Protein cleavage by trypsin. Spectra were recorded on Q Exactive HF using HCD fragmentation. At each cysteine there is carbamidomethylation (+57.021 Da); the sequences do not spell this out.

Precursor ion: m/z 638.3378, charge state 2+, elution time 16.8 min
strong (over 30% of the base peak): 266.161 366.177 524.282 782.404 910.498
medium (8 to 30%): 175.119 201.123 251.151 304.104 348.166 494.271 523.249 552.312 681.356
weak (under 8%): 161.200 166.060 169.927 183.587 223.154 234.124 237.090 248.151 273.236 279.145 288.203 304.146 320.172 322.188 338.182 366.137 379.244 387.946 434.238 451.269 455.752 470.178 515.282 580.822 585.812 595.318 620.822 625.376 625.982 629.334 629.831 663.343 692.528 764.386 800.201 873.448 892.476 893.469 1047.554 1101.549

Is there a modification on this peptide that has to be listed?
Modifications to report: none.

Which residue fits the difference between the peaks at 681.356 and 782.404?
A difference of 101.048 is observed; it matches threonine (T), residue mass 101.048.

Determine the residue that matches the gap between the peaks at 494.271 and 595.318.
With a residue mass of 101.048, threonine (T) matches the gap of 101.047.

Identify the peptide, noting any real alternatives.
{"DLHKTETYLR": "99%"}

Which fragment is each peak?
175.119  y1
201.123  a2
223.154  internal-LH-CO
251.151  internal-LH
266.161  internal-HK
288.203  y2
338.182  a3
348.166  b3-H2O
366.177  b3
379.244  internal-LHK
434.238  y3-NH3
451.269  y3
455.752  y7 2+
494.271  b4
515.282  y8-H2O 2+
524.282  y8 2+
552.312  y4
580.822  y9 2+
595.318  b5
629.334  precursor-H2O 2+
629.831  precursor-NH3 2+
663.343  y5-H2O
681.356  y5
764.386  y6-H2O
782.404  y6
893.469  y7-NH3
910.498  y7
1047.554  y8
1101.549  b9

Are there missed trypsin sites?
1, on the C-terminal side of K4.

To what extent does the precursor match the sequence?
We calculate m/z 638.3382, so the error is -0.7 ppm.

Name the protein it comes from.
Somatotropin (GH1, P01246), residues 194 to 203; it is shared, with other genes numbering 6.